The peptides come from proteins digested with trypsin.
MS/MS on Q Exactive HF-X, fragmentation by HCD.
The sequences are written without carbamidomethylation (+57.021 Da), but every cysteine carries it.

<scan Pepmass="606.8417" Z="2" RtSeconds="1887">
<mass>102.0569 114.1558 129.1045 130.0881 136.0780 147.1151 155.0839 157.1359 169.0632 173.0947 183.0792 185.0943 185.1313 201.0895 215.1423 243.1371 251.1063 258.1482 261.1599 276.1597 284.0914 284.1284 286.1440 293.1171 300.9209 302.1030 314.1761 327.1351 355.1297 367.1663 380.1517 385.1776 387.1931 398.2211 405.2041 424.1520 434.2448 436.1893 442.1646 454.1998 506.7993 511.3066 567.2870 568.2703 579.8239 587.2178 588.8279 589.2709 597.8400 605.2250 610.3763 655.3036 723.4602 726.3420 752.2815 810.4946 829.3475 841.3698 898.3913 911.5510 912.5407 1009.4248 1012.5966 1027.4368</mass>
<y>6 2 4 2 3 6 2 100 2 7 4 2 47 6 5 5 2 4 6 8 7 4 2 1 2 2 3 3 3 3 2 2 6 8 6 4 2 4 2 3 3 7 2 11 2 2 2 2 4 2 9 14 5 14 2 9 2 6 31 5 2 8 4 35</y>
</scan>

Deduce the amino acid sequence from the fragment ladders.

The 2+ precursor at m/z 606.8417 corresponds to a neutral mass of 1211.669 Da.

From a start of water plus a proton (19.018), the y ions read from the C-terminal end:
y1 147.1151: +128.0973 = K
y2 261.1599: +114.0448 = N
y3 398.2211: +137.0612 = H
y4 511.3066: +113.0855 = L/I
y5 610.3763: +99.0697 = V
y6 723.4602: +113.0839 = L/I
y7 810.4946: +87.0344 = S
y8 911.5510: +101.0564 = T
y9 1012.5966: +101.0456 = T
Delta mass, final y ion to intact peptide (MH+): 200.08 = a gap (could be A + E, in either order)

Together the steps give <gap 200.08>TTSLVLHNK, with each open stretch written as its mass. L stands for leucine or isoleucine, which have the same mass.

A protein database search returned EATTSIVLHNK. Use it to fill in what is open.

EA weighs 200.080, for the gap of 200.08.
Whole peptide: calculated 1211.651 Da, measured 1211.669.

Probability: 0.90
Runners-up: EATTSLVLHNK	0.10
What each peak is under the best match:
* 610.38 = y(5)
* 810.49 = y(7)
* 398.22 = y(3)
* 511.31 = y(4)
* 173.09 = a(2)
* 102.06 = a(1)
* 261.16 = y(2)
* 147.12 = y(1)
* 201.09 = b(2)
* 723.46 = y(6)
* 911.55 = y(8)
* 129.10 = y(1)-H2O
* 597.84 = precursor-H2O²⁺
* 284.13 = b(3)-H2O
* 1012.60 = y(9)
* 183.08 = b(2)-H2O
* 506.80 = y(9)²⁺
* 130.09 = y(1)-NH3
* 385.18 = b(4)-H2O
Probably mixed in: ALEGDASYEEK, 2+, precursor 606.28. Ions: b(2) 185.13, y(2) 276.16, b(3) 314.18, y(3) 405.20, y(4) 568.27, y(5) 655.30, y(6) 726.34, y(7) 841.37, y(8) 898.39, y(9) 1027.44